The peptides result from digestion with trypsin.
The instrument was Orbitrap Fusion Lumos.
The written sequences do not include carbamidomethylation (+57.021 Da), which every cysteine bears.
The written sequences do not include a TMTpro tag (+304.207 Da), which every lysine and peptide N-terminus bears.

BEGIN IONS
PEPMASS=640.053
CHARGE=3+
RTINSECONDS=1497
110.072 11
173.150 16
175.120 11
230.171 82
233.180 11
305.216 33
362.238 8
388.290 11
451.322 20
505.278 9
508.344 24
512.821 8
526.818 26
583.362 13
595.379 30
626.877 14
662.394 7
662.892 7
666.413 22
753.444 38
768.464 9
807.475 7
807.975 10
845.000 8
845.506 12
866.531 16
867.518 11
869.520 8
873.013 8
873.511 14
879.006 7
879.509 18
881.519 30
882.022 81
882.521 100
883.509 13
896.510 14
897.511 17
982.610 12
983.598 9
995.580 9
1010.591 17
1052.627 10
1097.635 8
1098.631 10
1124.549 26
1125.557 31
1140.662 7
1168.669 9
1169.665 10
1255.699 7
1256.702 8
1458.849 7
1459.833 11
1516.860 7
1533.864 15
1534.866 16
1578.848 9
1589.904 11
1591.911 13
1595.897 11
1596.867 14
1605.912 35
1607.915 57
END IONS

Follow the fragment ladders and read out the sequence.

In neutral form, the 3+ precursor at m/z 640.053 has a mass of 1917.137 Da.

Beginning at water plus a proton (19.018), read the y ions from the C-terminus:
y1 451.322: +432.304 = K(+304.21)
y2 508.344: +57.022 = G
y3 595.379: +87.035 = S
y4 666.413: +71.034 = A
y5 753.444: +87.031 = S
y6 866.531: +113.087 = L/I
y7 995.580: +129.049 = E
Last y ion to MH+: 922.56 = a gap that this step does not resolve

b series, N-terminal residue first, counted from a proton (1.007):
b1 362.238: +361.231 = G with the terminal +304.21
b? 1052.627: +690.389 = a gap that this step does not resolve

From b 362.238, y 995.580 and the neutral mass: 561.33 = tentatively E + K(+304.21), order unknown

That gives G[gap 561.33]ELSASGK; these steps do not settle the rest. L is written for L/I.

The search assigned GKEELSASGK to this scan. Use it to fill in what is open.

561.33 Da is K(+304.21)E, whose residues add up to 561.345.
Its calculated mass is 1917.135 Da, and the precursor gives 1917.137.

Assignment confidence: 99%
Fragment assignments:
ion	m/z
intact tag	305.216
b1	362.238
y1	451.322
y2	508.344
b4 2+	526.818
b5 2+	583.362
y3	595.379
b6 2+	626.877
b7 2+	662.394
b7 2+ iso1	662.892
y4	666.413
y5	753.444
y6	866.531
y7	995.580
b4	1052.627